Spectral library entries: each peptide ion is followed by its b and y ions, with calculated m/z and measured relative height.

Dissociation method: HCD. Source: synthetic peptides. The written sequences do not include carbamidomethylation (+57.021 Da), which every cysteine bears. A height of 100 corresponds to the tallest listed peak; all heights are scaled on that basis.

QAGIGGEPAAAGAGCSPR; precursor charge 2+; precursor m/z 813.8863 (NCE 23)
Mz:175.119, relInt:0.3, assignment:y1
Mz:200.103, relInt:4.9, assignment:b2
Mz:257.124, relInt:6.7, assignment:b3
Mz:272.172, relInt:5.5, assignment:y2
Mz:359.204, relInt:4.7, assignment:y3
Mz:370.208, relInt:16.1, assignment:b4
Mz:427.230, relInt:4.8, assignment:b5
Mz:484.251, relInt:2.6, assignment:b6
Mz:507.743, relInt:13.8, assignment:y11++
Mz:519.234, relInt:1.6, assignment:y4
Mz:572.264, relInt:0.5, assignment:y12++
Mz:576.256, relInt:10.1, assignment:y5
Mz:600.775, relInt:0.8, assignment:y13++
Mz:613.294, relInt:34.5, assignment:b7
Mz:629.286, relInt:7.2, assignment:y14++
Mz:647.293, relInt:3.8, assignment:y6
Mz:685.828, relInt:3.6, assignment:y15++
Mz:704.314, relInt:21.8, assignment:y7
Mz:710.347, relInt:0.6, assignment:b8
Mz:714.338, relInt:18.8, assignment:y16++
Mz:749.857, relInt:4.1, assignment:y17++
Mz:775.352, relInt:23.0, assignment:y8
Mz:781.384, relInt:4.1, assignment:b9
Mz:846.389, relInt:13.5, assignment:y9
Mz:852.421, relInt:6.9, assignment:b10
Mz:917.426, relInt:2.8, assignment:y10
Mz:923.458, relInt:6.0, assignment:b11
Mz:980.480, relInt:0.8, assignment:b12
Mz:1014.479, relInt:100.0, assignment:y11
Mz:1051.517, relInt:2.5, assignment:b13
Mz:1143.521, relInt:4.9, assignment:y12
Mz:1200.543, relInt:9.3, assignment:y13
Mz:1257.564, relInt:29.1, assignment:y14
Mz:1268.569, relInt:0.6, assignment:b15
Mz:1355.601, relInt:0.6, assignment:b16
Mz:1370.648, relInt:0.7, assignment:y15
Mz:1427.670, relInt:3.1, assignment:y16

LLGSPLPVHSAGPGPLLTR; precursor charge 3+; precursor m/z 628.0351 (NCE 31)
Mz:175.119, relInt:5.4, assignment:y1
Mz:227.175, relInt:49.8, assignment:b2
Mz:276.167, relInt:4.1, assignment:y2
Mz:284.197, relInt:13.4, assignment:b3
Mz:300.197, relInt:1.7, assignment:y5++
Mz:371.229, relInt:7.6, assignment:b4
Mz:377.235, relInt:4.1, assignment:y7++
Mz:468.282, relInt:1.1, assignment:b5
Mz:553.309, relInt:30.6, assignment:y11++
Mz:599.388, relInt:4.9, assignment:y5
Mz:602.844, relInt:3.8, assignment:y12++
Mz:642.359, relInt:15.7, assignment:b14++
Mz:651.370, relInt:100.0, assignment:y13++
Mz:656.409, relInt:2.2, assignment:y6
Mz:707.912, relInt:9.2, assignment:y14++
Mz:747.427, relInt:4.6, assignment:b16++
Mz:753.462, relInt:14.7, assignment:y7
Mz:756.438, relInt:54.2, assignment:y15++
Mz:799.954, relInt:9.0, assignment:y16++
Mz:810.483, relInt:29.2, assignment:y8
Mz:828.465, relInt:75.6, assignment:y17++
Mz:881.520, relInt:23.8, assignment:y9
Mz:885.007, relInt:15.1, assignment:y18++
Mz:968.552, relInt:42.0, assignment:y10
Mz:1105.611, relInt:23.1, assignment:y11
Mz:1204.680, relInt:1.9, assignment:y12
Mz:1301.732, relInt:28.0, assignment:y13

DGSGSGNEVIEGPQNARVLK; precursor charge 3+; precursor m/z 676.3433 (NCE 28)
Mz:147.113, relInt:10.3, assignment:y1
Mz:173.056, relInt:33.3, assignment:b2
Mz:260.088, relInt:24.7, assignment:b3
Mz:260.197, relInt:4.0, assignment:y2
Mz:317.109, relInt:8.5, assignment:b4
Mz:359.265, relInt:2.6, assignment:y3
Mz:404.141, relInt:7.5, assignment:b5
Mz:463.283, relInt:10.8, assignment:y8++
Mz:491.793, relInt:36.1, assignment:y9++
Mz:515.366, relInt:2.1, assignment:y4
Mz:556.315, relInt:24.0, assignment:y10++
Mz:575.206, relInt:1.5, assignment:b7
Mz:586.404, relInt:3.4, assignment:y5
Mz:612.857, relInt:44.9, assignment:y11++
Mz:662.391, relInt:43.3, assignment:y12++
Mz:700.446, relInt:3.8, assignment:y6
Mz:704.248, relInt:3.6, assignment:b8
Mz:726.912, relInt:30.7, assignment:y13++
Mz:783.934, relInt:26.6, assignment:y14++
Mz:812.444, relInt:83.7, assignment:y15++
Mz:855.960, relInt:58.4, assignment:y16++
Mz:884.471, relInt:100.0, assignment:y17++
Mz:925.558, relInt:7.5, assignment:y8
Mz:927.987, relInt:26.8, assignment:y18++
Mz:956.498, relInt:4.8, assignment:y19++
Mz:982.579, relInt:19.3, assignment:y9
Mz:1111.622, relInt:11.9, assignment:y10
Mz:1224.706, relInt:6.9, assignment:y11

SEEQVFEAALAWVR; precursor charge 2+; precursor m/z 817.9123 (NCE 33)
Mz:175.119, relInt:9.9, assignment:y1
Mz:217.082, relInt:23.1, assignment:b2
Mz:274.187, relInt:7.3, assignment:y2
Mz:346.124, relInt:14.7, assignment:b3
Mz:460.267, relInt:12.9, assignment:y3
Mz:474.183, relInt:18.9, assignment:b4
Mz:531.304, relInt:18.2, assignment:y4
Mz:573.251, relInt:10.1, assignment:b5
Mz:644.388, relInt:13.8, assignment:y5
Mz:715.425, relInt:22.2, assignment:y6
Mz:720.320, relInt:1.5, assignment:b6
Mz:786.462, relInt:34.3, assignment:y7
Mz:849.362, relInt:0.8, assignment:b7
Mz:915.505, relInt:35.4, assignment:y8
Mz:920.400, relInt:1.5, assignment:b8
Mz:991.437, relInt:1.4, assignment:b9
Mz:1062.573, relInt:100.0, assignment:y9
Mz:1161.641, relInt:33.6, assignment:y10
Mz:1289.700, relInt:8.0, assignment:y11
Mz:1418.743, relInt:4.2, assignment:y12